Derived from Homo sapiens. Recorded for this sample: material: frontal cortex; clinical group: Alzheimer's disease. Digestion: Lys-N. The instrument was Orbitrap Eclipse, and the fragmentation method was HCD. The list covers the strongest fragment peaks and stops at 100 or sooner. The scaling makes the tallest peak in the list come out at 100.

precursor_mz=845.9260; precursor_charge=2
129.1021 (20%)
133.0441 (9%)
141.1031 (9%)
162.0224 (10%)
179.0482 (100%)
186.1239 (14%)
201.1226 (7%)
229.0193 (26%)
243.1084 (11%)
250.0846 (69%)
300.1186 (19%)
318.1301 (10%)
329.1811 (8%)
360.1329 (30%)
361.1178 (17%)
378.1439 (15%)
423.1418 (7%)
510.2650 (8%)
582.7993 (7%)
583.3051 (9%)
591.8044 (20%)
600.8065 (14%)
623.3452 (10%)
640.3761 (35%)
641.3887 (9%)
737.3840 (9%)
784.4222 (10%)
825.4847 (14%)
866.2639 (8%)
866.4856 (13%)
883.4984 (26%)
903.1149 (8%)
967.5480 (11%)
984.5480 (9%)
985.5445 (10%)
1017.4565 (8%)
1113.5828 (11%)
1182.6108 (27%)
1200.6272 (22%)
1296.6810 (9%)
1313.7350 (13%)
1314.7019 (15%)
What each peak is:
* 133.04 = C(cam) immonium
* 179.05 = y1
* 186.12 = b1
* 201.12 = int. VT
* 243.11 = int. NQ
* 250.08 = y2
* 300.12 = int. TES-H2O
* 318.13 = int. TES
* 329.18 = int. SLQ
* 360.13 = y3-H2O
* 361.12 = y3-NH3
* 378.14 = y3
* 510.27 = b4-NH3
* 591.80 = b11-H2O++
* 600.81 = b11++
* 623.35 = b5-NH3
* 640.38 = b5
* 784.42 = b7
* 866.49 = b8-NH3
* 883.50 = b8
* 984.55 = b9
* 985.54 = b9 M+1
* 1113.58 = b10
* 1182.61 = b11-H2O
* 1200.63 = b11
* 1296.68 = b12-NH3
Top candidate: [Carbamidomethyl]-KVNQIGSVTESLQAC[Carbamidomethyl]
Confidence: 80%
Lower-ranked matches: [Carbamidomethyl]-KVNQIGSVTESIQAC[Carbamidomethyl], 5%; other, 15%